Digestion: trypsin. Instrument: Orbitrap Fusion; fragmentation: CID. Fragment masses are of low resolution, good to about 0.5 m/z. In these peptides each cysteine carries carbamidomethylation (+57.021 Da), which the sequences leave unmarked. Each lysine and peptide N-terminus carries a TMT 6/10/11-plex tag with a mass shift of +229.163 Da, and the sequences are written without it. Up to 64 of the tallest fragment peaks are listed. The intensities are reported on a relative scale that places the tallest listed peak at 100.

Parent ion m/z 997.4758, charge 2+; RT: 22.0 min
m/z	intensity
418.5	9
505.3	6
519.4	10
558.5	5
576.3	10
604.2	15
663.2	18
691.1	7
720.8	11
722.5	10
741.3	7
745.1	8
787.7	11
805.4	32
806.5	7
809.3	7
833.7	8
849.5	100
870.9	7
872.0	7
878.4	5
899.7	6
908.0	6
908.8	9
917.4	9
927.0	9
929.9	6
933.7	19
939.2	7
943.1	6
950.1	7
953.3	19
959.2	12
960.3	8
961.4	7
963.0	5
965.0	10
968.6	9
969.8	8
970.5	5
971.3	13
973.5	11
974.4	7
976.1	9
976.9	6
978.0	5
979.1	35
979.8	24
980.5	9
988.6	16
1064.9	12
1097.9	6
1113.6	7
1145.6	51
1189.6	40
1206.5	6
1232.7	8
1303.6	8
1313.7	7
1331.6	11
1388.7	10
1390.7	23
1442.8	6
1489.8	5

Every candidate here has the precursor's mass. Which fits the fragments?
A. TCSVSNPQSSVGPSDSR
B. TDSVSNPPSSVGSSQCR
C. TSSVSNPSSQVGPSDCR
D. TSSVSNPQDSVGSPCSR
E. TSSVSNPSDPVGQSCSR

Option D, TSSVSNPQDSVGSPCSR.

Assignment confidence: 99%
What each peak is:
- y4, 519.4
- y6, 663.2
- y8, 849.5
- y11, 1189.6
- y12, 1303.6
- y13, 1390.7
- y14, 1489.8
- b2, 418.5
- b3, 505.3
- b4, 604.2
- b6, 805.4
- b9, 1145.6
- b10, 1232.7
- b11, 1331.6
- b12, 1388.7
- b11-H2O, 1313.7
- a4, 576.3
- p-H2O 2+, 988.6
- b6 iso1, 806.5